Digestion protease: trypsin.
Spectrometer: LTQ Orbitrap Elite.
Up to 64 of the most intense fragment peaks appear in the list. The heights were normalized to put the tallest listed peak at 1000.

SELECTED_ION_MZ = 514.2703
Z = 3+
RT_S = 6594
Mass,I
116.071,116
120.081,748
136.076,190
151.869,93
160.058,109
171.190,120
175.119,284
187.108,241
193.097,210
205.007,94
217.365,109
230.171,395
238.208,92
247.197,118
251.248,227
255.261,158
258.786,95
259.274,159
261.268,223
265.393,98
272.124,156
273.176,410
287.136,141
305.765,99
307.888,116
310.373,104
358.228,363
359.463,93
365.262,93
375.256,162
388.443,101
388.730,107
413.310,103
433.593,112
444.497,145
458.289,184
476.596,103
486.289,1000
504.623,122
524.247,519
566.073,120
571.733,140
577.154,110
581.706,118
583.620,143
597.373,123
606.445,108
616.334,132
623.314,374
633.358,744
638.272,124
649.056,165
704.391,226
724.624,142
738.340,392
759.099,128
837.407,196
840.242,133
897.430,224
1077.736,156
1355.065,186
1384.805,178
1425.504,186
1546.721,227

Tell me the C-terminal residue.
Arginine [R].

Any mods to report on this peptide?
Yes, specifically a TMT 6/10/11-plex tag on the N-terminus.

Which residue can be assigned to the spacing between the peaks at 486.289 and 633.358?
Gap: 147.069 | Match: phenylalanine (F) | Residue mass: 147.068

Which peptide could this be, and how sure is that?
* (tmt)-QQFAVDVGYER, 0.99

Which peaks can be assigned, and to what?
120.081 = F immonium | 136.076 = Y immonium | 175.119 = y1 | 230.171 = intact tag | 272.124 = int DVG | 287.136 = y2-NH3 | 358.228 = b1 | 458.289 = a2 | 486.289 = b2 | 524.247 = y4 | 616.334 = b3-NH3 | 623.314 = y5 | 633.358 = b3 | 704.391 = b4 | 738.340 = y6 | 837.407 = y7

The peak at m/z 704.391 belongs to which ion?
m/z 704.391 corresponds to b4, i.e. the first 4 residues (QQFA), charge 1+.